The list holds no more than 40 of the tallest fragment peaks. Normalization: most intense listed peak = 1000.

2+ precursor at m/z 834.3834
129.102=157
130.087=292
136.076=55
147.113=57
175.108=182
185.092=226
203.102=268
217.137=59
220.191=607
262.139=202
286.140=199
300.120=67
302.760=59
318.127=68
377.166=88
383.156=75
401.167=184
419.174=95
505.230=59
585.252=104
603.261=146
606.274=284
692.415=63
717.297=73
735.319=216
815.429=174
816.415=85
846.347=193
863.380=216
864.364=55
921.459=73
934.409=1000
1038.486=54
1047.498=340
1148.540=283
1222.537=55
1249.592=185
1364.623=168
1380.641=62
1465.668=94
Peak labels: y1 +K (147.113); y2 +D (262.139); y3 +D (377.166); y4 +Q (505.230); y5 +T (606.274); y6 +E (735.319); y7 +Q (863.380); y8 +A (934.409); y9 +I (1047.498); y10 +T (1148.540); y11 +T (1249.592); y12 +D (1364.623); y13 +T (1465.668); b2 +TT (203.102); b4 +TD (419.174); y1-18 (129.102); y1-17 (130.087); y6-18 (717.297); y7-17 (846.347); b2-18 (185.092); b3-18 (286.140); b4-18 (401.167); b6-18 (603.261); a2 (175.108)
Peptide candidates:
1. TTTDTTIAQETQDDK, 0.99
PTMs: none; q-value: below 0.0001; Species: Drosophila melanogaster; Order not fixed by the main ion series: none

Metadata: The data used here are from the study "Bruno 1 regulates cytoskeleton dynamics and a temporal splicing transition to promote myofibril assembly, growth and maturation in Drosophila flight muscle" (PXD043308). Organism: Drosophila melanogaster. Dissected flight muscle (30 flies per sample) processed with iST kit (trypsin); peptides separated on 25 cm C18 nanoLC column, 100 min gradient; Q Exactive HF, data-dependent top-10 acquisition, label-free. Recorded for this sample: material: flight muscle. The peptides result from digestion with trypsin. Precursors were fragmented using HCD; instrument: Q Exactive HF.